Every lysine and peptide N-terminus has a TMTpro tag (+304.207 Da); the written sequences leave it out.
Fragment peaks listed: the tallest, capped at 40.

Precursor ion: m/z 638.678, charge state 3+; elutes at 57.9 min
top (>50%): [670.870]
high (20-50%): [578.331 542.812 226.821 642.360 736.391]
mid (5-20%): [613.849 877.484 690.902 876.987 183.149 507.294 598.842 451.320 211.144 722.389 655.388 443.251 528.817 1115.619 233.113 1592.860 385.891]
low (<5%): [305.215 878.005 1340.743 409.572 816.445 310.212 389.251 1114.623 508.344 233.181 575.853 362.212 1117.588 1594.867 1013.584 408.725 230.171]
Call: RGAAPAAGGAAAGGMPLVD, probability 90%
Chemical formula: C75[13C]7H137N23[15N]2O25S
Calculated monoisotopic mass: 1913.0114 Da
Explained intensity: 64%
Backbone bonds with an ion: 8 of 18
Measured neutral mass: 1913.012 Da
Order taken from the database: R1-G9, P16-L17, V18-D19
Labelled peaks:
internal-PL-CO 183.149
internal-PL 211.144
y2 233.113
cleaved tag 305.215
internal-PLV 310.212
y4 443.251
b9++ 507.294
b10++ 542.812
b11++ 578.331
b12++ 613.849
b13++ 642.360
b14++ 670.870
b15++ 736.391
b9 1013.584
b14 1340.743

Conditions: The protease used was trypsin. The instrument was Orbitrap Fusion Lumos.